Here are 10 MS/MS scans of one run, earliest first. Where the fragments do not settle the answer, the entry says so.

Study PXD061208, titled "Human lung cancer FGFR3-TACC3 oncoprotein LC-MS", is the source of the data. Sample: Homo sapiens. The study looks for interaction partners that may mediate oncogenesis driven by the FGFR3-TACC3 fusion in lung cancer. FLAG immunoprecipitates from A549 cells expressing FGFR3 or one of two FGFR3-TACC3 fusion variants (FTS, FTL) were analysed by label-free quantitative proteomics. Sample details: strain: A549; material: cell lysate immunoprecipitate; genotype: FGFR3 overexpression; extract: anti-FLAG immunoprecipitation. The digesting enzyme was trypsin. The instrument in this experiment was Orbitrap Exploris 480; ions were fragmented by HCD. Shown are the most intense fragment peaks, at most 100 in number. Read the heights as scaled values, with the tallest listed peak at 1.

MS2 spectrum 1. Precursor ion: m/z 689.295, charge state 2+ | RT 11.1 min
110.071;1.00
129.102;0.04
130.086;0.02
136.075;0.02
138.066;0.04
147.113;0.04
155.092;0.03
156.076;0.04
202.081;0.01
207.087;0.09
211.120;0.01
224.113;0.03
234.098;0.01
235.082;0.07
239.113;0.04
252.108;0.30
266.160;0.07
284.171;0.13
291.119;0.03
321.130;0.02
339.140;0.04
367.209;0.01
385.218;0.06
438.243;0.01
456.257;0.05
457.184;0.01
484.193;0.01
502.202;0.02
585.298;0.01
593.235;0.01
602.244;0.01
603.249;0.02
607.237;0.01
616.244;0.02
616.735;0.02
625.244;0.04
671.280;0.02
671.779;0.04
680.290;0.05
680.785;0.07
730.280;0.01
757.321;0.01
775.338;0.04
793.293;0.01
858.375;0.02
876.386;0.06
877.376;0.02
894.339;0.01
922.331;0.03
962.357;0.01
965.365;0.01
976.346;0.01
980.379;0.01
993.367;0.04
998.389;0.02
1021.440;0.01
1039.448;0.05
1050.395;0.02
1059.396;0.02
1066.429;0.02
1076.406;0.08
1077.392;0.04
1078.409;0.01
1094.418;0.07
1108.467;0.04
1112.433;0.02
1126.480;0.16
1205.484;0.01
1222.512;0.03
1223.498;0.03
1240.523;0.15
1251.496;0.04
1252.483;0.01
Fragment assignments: no ion series assigned
Possible sequences: unidentified

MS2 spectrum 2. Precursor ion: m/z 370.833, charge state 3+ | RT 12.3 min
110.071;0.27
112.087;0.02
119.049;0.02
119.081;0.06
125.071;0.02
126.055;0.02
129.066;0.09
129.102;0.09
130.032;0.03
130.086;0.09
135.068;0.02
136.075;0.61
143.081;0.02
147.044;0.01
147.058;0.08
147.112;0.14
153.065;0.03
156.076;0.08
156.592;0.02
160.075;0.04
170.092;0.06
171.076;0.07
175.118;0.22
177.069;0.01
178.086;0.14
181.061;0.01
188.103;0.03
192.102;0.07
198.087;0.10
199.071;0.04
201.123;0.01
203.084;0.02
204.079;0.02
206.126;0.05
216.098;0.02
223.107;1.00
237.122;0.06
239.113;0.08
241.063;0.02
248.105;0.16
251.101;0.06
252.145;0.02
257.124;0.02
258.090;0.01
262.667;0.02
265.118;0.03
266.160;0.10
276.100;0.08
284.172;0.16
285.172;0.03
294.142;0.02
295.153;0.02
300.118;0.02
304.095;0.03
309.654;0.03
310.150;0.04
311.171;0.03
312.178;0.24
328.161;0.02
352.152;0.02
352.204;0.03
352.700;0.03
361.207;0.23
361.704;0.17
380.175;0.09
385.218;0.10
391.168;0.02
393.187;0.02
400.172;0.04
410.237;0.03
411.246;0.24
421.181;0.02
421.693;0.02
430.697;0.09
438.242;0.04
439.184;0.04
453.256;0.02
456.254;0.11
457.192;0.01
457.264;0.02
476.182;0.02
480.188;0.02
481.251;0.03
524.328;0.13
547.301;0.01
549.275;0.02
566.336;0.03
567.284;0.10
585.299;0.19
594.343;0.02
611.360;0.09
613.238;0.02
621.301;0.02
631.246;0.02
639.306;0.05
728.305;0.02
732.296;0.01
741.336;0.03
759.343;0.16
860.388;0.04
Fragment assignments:
110.071 → H immonium
129.102 → y1-H2O
130.086 → y1-NH3
136.075 → Y immonium
147.112 → y1
223.107 → a2
237.122 → internal YT-CO
239.113 → internal TH
248.105 → internal TC[+71.0371]-CO
251.101 → b2
258.090 → internal TC[+71.0371]-H2O
265.118 → internal YT
266.160 → y2-H2O
276.100 → internal TC[+71.0371]
284.172 → y2
304.095 → internal C[+71.0371]E
310.150 → internal ATH
352.152 → b3
380.175 → y6 2+
385.218 → y3
421.693 → y7-H2O 2+
430.697 → y7 2+
438.242 → y4-H2O
456.254 → y4
476.182 → internal TC[+71.0371]EA
567.284 → y5-H2O
585.299 → y5
741.336 → y6-H2O
759.343 → y6
860.388 → y7
Possible sequences:
  SYTC[+71.0371]EATHK | 90%

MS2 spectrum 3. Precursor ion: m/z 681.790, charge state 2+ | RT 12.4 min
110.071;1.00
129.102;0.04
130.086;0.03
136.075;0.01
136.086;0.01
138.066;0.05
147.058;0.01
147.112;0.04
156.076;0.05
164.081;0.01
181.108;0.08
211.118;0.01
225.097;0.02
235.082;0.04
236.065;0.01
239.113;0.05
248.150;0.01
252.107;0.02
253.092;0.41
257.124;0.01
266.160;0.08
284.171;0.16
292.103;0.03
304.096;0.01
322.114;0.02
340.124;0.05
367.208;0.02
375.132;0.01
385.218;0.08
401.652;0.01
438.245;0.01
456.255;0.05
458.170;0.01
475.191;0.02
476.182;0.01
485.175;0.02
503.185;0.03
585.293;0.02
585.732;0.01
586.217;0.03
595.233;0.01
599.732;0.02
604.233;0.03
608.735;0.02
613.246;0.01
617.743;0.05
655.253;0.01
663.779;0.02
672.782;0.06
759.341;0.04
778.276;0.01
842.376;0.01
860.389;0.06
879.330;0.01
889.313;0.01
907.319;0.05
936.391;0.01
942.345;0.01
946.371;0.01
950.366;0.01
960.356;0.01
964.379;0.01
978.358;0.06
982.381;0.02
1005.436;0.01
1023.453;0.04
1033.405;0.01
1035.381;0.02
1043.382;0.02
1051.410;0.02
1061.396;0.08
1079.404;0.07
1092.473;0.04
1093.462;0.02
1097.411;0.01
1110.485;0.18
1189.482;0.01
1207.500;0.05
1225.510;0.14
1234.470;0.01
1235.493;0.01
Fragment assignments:
110.071 → H immonium
129.102 → y1-H2O
130.086 → y1-NH3
136.075 → Y immonium
147.112 → y1
211.118 → internal TH-CO
225.097 → a2
235.082 → b2-H2O
236.065 → b2-NH3
239.113 → internal TH
253.092 → b2
266.160 → y2-H2O
284.171 → y2
304.096 → internal C[+71.0371]E
322.114 → b3-H2O
340.124 → b3
367.208 → y3-H2O
375.132 → internal C[+71.0371]EA
385.218 → y3
438.245 → y4-H2O
456.255 → y4
475.191 → a4
476.182 → internal TC[+71.0371]EA
485.175 → b4-H2O
503.185 → b4
585.293 → y5
586.217 → b5-H2O
599.732 → b10-H2O 2+
604.233 → b5
608.735 → b10 2+
672.782 → p-H2O 2+
759.341 → y6
778.276 → b6
842.376 → y7-H2O
860.389 → y7
879.330 → a7
889.313 → b7-H2O
907.319 → b7
950.366 → a8
960.356 → b8-H2O
978.358 → b8
1005.436 → y8-H2O
1023.453 → y8
1051.410 → a9
1061.396 → b9-H2O
1079.404 → b9
1092.473 → y9-H2O
1093.462 → y9-NH3
1110.485 → y9
1207.500 → y10-H2O
1225.510 → y10
Possible sequences:
  HN[+0.9840]SYTC[+71.0371]EATHK | 90%

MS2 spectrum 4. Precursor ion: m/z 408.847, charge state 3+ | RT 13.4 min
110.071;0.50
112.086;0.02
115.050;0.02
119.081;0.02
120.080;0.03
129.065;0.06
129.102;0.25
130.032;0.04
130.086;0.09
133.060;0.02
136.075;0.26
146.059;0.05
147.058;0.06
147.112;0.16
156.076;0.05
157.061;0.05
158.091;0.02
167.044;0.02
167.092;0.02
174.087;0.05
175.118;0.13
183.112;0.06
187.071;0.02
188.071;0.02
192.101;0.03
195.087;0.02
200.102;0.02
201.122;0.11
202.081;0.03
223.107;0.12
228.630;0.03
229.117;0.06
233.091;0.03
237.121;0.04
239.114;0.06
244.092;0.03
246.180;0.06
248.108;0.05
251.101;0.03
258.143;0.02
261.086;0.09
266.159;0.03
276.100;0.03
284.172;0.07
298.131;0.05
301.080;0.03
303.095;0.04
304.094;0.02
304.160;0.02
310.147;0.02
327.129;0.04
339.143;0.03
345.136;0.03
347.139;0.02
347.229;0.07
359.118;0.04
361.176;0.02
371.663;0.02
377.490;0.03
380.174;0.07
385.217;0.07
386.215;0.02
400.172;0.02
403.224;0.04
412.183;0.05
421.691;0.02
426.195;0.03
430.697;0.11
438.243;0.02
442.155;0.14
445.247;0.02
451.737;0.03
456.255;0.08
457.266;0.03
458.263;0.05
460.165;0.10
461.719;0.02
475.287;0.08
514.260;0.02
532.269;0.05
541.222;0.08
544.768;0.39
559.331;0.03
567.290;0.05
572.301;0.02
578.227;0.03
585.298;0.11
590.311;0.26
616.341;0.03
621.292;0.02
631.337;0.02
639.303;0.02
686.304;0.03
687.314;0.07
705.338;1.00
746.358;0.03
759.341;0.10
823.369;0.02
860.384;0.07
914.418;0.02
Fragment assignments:
110.071 → H immonium
129.102 → y1-H2O
130.086 → y1-NH3
136.075 → Y immonium
147.112 → y1
174.087 → a2
202.081 → b2
228.630 → y4 2+
266.159 → y2-H2O
284.172 → y2
310.147 → internal ATH
371.663 → y6-NH3 2+
380.174 → y6 2+
385.217 → y3
421.691 → y7-H2O 2+
430.697 → y7 2+
438.243 → y4-H2O
456.255 → y4
567.290 → y5-H2O
585.298 → y5
759.341 → y6
860.384 → y7
Possible sequences:
  NSYTC[+71.0371]EATHK | 90%

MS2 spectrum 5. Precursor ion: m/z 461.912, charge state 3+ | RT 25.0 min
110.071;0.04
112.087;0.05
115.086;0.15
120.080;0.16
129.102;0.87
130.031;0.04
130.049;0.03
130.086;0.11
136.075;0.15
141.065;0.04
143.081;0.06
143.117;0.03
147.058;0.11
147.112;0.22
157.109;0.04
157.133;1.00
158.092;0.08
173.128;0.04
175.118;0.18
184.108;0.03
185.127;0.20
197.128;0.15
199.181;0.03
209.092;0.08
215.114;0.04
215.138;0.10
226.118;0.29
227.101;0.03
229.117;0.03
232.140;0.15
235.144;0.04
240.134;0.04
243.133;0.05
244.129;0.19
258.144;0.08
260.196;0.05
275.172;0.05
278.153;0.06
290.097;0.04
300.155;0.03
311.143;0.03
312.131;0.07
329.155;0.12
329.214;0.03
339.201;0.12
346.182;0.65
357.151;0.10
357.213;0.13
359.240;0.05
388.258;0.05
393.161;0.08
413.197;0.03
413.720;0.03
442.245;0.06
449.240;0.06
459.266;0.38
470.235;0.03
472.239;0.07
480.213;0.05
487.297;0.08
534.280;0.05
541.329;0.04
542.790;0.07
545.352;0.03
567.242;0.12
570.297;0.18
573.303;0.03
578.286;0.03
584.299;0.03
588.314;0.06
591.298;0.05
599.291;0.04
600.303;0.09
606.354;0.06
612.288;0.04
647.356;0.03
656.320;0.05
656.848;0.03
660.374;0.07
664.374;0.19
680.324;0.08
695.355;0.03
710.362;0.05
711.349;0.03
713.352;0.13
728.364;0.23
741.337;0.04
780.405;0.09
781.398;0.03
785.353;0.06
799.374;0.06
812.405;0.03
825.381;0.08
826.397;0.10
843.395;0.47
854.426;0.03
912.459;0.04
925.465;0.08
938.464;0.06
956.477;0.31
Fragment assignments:
112.087 → R-NH3 immonium
141.065 → internal GT(-h2o)
157.109 → y1-H2O
157.133 → a2
158.092 → y1-NH3
175.118 → y1
185.127 → b2
215.114 → y2-NH3
215.138 → internal EI-CO
229.117 → internal LD
232.140 → y2
243.133 → internal EI
244.129 → internal DK
300.155 → b3
329.155 → y3-NH3
346.182 → y3
357.213 → internal LDK
413.197 → y8-H2O 2+
442.245 → y4-NH3
459.266 → y4
472.239 → internal DKLD
534.280 → y10-NH3 2+
541.329 → b5
542.790 → y10 2+
570.297 → y5-H2O
588.314 → y5
591.298 → y11-H2O 2+
600.303 → y11 2+
656.848 → y12 2+
710.362 → y7-H2O
728.364 → y7
825.381 → y8-H2O
843.395 → y8
925.465 → b9
938.464 → y9-H2O
956.477 → y9
Possible sequences:
  ALDKLDGT(-h2o)EINGR | 70%
  ALDKLDGTE(-h2o)INGR | 20%
Positional isomers that this scan does not fully resolve.

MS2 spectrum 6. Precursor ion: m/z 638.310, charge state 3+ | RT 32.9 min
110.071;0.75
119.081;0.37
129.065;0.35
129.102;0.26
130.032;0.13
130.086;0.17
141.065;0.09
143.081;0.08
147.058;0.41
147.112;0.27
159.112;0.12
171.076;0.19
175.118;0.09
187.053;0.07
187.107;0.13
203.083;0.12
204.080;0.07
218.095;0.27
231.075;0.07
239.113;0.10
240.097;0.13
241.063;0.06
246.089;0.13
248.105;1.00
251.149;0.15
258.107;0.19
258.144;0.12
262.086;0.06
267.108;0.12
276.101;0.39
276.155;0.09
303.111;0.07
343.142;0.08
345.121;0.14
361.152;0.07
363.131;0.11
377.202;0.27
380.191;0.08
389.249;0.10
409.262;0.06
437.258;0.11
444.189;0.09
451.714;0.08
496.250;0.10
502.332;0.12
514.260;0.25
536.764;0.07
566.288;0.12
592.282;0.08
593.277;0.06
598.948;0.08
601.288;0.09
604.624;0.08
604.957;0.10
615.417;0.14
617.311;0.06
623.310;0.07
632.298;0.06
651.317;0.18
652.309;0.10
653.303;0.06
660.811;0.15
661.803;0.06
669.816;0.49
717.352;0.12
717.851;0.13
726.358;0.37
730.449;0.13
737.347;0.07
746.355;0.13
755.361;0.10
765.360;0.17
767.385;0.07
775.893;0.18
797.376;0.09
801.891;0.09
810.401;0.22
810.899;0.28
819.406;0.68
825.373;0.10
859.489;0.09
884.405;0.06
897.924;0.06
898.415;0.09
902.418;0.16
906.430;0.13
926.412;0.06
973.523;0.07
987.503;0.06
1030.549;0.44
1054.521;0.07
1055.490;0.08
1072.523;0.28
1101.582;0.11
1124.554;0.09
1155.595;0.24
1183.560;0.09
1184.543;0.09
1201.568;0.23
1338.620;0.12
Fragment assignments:
110.071 → H immonium
129.102 → y1-H2O
130.086 → y1-NH3
147.112 → y1
159.112 → internal SV-CO
187.107 → internal SV
239.113 → internal HT
248.105 → a2
251.149 → internal LH
258.144 → y2-H2O
262.086 → internal C[+71.0371]S
267.108 → internal HE
276.101 → b2
276.155 → y2
343.142 → internal C[+71.0371]SV-H2O
345.121 → b3-H2O
361.152 → internal C[+71.0371]SV
363.131 → b3
377.202 → y3
380.191 → internal LHE
444.189 → b4-H2O
451.714 → y7 2+
496.250 → y4-H2O
514.260 → y4
536.764 → y9 2+
592.282 → y10-H2O 2+
601.288 → y10 2+
604.624 → y15 3+
604.957 → y15 3+ iso1
632.298 → p-H2O 3+
651.317 → y5
660.811 → y11-H2O 2+
669.816 → y11 2+
717.352 → y12-H2O 2+
717.851 → y12-NH3 2+
726.358 → y12 2+
765.360 → y6
767.385 → y13-NH3 2+
775.893 → y13 2+
810.401 → y14-H2O 2+
810.899 → y14-NH3 2+
819.406 → y14 2+
884.405 → y7-H2O
897.924 → y15-NH3 2+
902.418 → y7
906.430 → y15 2+
1054.521 → y9-H2O
1055.490 → y9-NH3
1072.523 → y9
1183.560 → y10-H2O
1184.543 → y10-NH3
1201.568 → y10
1338.620 → y11
Possible sequences:
  TC[+71.0371]SVLHEGLHNHHTEK | 90%

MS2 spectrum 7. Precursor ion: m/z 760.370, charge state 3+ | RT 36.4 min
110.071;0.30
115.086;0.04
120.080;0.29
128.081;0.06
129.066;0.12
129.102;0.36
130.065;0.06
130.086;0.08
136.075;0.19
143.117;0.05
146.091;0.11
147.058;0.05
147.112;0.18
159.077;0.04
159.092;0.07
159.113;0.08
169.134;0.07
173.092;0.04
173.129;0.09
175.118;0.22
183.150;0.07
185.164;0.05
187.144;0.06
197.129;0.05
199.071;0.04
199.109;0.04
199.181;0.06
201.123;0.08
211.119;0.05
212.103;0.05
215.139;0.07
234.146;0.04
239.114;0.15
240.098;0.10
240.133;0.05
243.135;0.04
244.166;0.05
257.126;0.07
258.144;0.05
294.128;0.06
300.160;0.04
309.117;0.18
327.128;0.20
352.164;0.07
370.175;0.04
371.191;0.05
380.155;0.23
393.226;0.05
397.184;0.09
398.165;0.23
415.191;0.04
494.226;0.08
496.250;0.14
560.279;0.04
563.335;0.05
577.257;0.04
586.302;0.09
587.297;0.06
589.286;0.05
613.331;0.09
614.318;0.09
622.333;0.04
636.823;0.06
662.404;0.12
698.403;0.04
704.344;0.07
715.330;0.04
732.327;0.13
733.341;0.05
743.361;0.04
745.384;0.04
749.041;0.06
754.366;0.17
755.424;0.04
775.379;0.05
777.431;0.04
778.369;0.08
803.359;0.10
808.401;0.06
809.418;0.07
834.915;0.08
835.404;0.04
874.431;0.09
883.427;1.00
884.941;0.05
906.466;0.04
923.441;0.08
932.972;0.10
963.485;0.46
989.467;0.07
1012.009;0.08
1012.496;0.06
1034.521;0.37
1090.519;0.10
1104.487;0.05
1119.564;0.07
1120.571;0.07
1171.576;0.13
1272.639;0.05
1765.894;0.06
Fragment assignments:
110.071 → H immonium
120.080 → F immonium
129.066 → internal AG
159.077 → internal SA
169.134 → internal VP-CO
175.118 → y1
197.129 → internal VP
239.114 → b2-H2O
240.098 → b2-NH3
240.133 → internal SAV-H2O
257.126 → b2
258.144 → internal SAV
327.128 → b3-NH3
393.226 → y3
397.184 → b4-H2O
398.165 → b4-NH3
415.191 → b4
494.226 → internal PLD(-h2o)GE
496.250 → b5-H2O
563.335 → y5
586.302 → y11 2+
636.823 → y12 2+
662.404 → y6
754.366 → p-H2O 3+
777.431 → y7
778.369 → y15 2+
834.915 → y16 2+
874.431 → y17-H2O 2+
883.427 → y17 2+
906.466 → y8
932.972 → y18 2+
963.485 → y9
989.467 → b10-H2O
1012.009 → y20 2+
1034.521 → y10
1090.519 → b11-H2O
1171.576 → y11
1272.639 → y12
Possible sequences:
  QQSAVPLD(-h2o)GETHAGEDVAVFAR | 50%
  QQSAVPLDGE(-h2o)THAGEDVAVFAR | 35%
Positional isomers that this scan does not fully resolve.

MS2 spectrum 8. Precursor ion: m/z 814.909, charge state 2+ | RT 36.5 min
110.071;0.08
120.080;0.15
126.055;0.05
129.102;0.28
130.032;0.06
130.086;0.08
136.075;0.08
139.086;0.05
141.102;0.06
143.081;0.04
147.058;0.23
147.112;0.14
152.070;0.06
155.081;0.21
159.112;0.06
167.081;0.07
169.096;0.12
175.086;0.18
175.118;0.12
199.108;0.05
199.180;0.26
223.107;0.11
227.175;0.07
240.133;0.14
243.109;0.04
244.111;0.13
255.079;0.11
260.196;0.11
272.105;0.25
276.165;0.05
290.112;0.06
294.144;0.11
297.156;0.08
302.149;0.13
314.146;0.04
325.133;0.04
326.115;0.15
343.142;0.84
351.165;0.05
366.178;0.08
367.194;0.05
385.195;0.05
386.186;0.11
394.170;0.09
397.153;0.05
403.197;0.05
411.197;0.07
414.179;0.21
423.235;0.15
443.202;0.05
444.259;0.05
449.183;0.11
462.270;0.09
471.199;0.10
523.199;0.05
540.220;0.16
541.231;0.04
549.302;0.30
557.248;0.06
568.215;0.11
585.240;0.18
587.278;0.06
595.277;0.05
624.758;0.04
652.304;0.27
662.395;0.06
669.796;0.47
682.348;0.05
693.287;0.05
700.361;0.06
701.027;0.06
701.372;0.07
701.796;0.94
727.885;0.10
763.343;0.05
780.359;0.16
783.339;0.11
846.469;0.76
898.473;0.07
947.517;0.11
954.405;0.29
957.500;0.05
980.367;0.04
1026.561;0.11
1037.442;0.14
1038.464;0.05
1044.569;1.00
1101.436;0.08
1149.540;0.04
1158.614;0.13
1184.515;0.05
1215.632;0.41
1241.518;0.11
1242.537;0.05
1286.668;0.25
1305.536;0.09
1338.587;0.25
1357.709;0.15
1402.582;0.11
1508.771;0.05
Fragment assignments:
129.102 → y1-H2O
130.086 → y1-NH3
141.102 → internal PA-CO
143.081 → internal AA
147.058 → a1
147.112 → y1
169.096 → internal PA
199.108 → internal PT
240.133 → internal PAA
243.109 → internal AGN
244.111 → a2
260.196 → y2
272.105 → b2
290.112 → internal SW[+15.9949]
297.156 → internal PAAG
314.146 → internal AAGN
325.133 → b3-H2O
343.142 → b3
386.186 → a4
403.197 → internal ISW[+15.9949]
411.197 → internal PAAGN
414.179 → b4
443.202 → a5
444.259 → y3-H2O
462.270 → y3
471.199 → b5
549.302 → y4
557.248 → a6
568.215 → b6-NH3
585.240 → b6
587.278 → internal PSISW[+15.9949]
700.361 → internal PSISW[+15.9949]L
727.885 → y14 2+
783.339 → b8
846.469 → y7
947.517 → y8
1026.561 → y9-H2O
1044.569 → y9
1149.540 → b12-H2O
1158.614 → y10
1215.632 → y11
1286.668 → y12
1357.709 → y13
Possible sequences:
  C[+71.0371]PAAGNPTPSISW[+15.9949]LK | 40%

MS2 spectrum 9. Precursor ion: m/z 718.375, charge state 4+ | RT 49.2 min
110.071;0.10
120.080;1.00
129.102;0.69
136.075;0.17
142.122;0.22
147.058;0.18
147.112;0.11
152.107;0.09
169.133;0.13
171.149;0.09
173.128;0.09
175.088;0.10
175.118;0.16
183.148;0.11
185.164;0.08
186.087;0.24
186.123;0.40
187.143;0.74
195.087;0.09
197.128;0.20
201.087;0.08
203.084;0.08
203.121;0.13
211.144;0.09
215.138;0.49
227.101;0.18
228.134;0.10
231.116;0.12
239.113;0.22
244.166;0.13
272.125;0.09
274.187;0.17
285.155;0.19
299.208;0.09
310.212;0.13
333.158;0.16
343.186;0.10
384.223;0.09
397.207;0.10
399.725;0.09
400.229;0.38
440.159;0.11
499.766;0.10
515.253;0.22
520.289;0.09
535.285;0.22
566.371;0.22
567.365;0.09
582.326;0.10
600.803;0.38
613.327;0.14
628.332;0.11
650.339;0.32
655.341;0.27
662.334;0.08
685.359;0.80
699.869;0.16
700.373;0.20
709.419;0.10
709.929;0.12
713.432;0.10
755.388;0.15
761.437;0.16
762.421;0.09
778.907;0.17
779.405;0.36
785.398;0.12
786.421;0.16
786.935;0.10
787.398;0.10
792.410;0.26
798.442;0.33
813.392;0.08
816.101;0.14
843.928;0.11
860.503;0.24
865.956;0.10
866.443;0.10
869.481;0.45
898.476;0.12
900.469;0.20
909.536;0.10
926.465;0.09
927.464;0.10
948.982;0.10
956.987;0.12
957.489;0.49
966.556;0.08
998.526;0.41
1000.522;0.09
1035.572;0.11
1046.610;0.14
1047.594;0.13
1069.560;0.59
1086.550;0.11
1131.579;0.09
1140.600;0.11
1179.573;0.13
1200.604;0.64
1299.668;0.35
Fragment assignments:
120.080 → F immonium
175.088 → internal MA-CO
175.118 → y1
183.148 → internal PL-CO
186.087 → internal GQ
186.123 → internal GK
187.143 → a2
197.128 → b2-H2O
201.087 → internal AE
203.084 → internal MA
203.121 → internal VM-CO
211.144 → internal PL
215.138 → b2
228.134 → internal QV
231.116 → internal VM
272.125 → internal AEA
285.155 → internal GQV
299.208 → internal LGK
310.212 → b3-H2O
343.186 → y6 2+
384.223 → internal GQVV
397.207 → internal PLGE
399.725 → y7 2+
400.229 → y3
499.766 → y9 2+
515.253 → y4
535.285 → y10 2+
600.803 → y11 2+
628.332 → y5
650.339 → y12 2+
685.359 → y6
699.869 → y13 2+
700.373 → y13 2+ iso1
755.388 → y14-NH3 2+
786.421 → b15 2+
792.410 → y15 2+
798.442 → y7
865.956 → y16 2+
869.481 → y8
909.536 → b9
966.556 → b10
998.526 → y9
1069.560 → y10
1140.600 → b11
1179.573 → y22 2+
1200.604 → y11
1299.668 → y12
Possible sequences:
  LTLGKPLGEGC[+71.0371]FGQVVMAEAIGIDKD[-18.0106]R | 35%

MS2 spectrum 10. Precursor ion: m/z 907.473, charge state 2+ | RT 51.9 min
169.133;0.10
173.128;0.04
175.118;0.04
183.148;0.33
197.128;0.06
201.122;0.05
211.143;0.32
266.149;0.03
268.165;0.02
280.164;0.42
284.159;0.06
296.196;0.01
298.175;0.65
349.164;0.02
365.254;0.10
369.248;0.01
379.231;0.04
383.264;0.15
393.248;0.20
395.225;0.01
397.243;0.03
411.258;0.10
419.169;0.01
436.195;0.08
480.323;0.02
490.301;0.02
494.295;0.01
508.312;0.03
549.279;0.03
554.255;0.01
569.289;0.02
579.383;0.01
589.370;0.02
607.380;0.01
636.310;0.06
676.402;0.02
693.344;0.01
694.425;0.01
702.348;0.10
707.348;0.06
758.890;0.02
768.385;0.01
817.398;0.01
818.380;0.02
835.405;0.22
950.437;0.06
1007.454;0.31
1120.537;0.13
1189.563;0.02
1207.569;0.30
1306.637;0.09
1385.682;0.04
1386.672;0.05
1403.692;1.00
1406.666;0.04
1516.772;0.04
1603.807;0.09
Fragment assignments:
169.133 → internal PV-CO
173.128 → internal LS-CO
175.118 → y1
183.148 → a2
197.128 → internal PV
201.122 → internal LS
211.143 → b2
266.149 → internal PVS-H2O
280.164 → b3-H2O
284.159 → internal PVS
298.175 → b3
349.164 → y2
383.264 → a4
393.248 → b4-H2O
397.243 → internal SLPV
411.258 → b4
419.169 → y3-NH3
436.195 → y3
490.301 → b5-H2O
508.312 → b5
549.279 → y4
569.289 → internal PVSLGD
579.383 → a6
589.370 → b6-H2O
607.380 → b6
636.310 → y5
676.402 → b7-H2O
693.344 → y13-H2O 2+
702.348 → y13 2+
707.348 → y6
758.890 → y14 2+
817.398 → y7-H2O
818.380 → y7-NH3
835.405 → y7
950.437 → y8
1007.454 → y9
1120.537 → y10
1189.563 → y11-H2O
1207.569 → y11
1306.637 → y12
1385.682 → y13-H2O
1386.672 → y13-NH3
1403.692 → y13
1516.772 → y14
1603.807 → y15
Possible sequences:
  PLSLPVSLGDQASISC[+71.0371]R | 90%